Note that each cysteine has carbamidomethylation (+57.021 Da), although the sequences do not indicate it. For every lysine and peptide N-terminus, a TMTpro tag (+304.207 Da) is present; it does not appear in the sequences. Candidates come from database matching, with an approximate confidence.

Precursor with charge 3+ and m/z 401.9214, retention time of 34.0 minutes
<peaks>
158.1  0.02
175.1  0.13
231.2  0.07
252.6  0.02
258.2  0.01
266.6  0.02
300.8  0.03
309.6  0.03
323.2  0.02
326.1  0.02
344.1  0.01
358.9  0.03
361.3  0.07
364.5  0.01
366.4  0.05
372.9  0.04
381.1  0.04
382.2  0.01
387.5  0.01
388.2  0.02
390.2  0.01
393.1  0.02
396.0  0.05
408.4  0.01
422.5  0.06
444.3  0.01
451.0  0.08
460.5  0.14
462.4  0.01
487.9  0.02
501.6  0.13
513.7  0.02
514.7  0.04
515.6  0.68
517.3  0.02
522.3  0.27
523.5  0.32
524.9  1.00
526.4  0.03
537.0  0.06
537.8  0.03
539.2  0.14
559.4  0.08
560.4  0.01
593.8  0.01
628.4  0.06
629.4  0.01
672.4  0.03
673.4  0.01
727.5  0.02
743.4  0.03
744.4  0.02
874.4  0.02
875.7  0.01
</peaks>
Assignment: RAIVVGER - almost certain
Modifications: only the fixed ones; Precursor mass error: +0.3 ppm; Bond coverage: 7 of 7; Neutral mass: 1202.742 Da
Fragment annotation: 158.1 y1-NH3 | 175.1 y1 | 361.3 y3 | 422.5 b5²⁺ | 451.0 b6²⁺ | 460.5 y4 | 515.6 b7²⁺ | 559.4 y5 | 560.4 y5 iso1 | 628.4 b3-NH3 | 629.4 b3-NH3 iso1 | 672.4 y6 | 673.4 y6 iso1 | 743.4 y7

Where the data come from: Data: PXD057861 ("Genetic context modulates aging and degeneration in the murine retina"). organism=Mus musculus. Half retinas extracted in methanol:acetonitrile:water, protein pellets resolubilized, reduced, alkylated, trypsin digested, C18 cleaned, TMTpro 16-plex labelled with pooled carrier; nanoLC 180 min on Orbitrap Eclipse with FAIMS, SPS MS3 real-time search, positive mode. The sample: material: retina; mixed conditions: nine mouse strains at 4, 12 and 18 months, both sexes, plus pooled carrier channel. The proteins were cleaved with trypsin. The peptide ions were fragmented by CID; the mass spectrometer was Orbitrap Eclipse. MS2 resolution: low (0.5 m/z tolerance).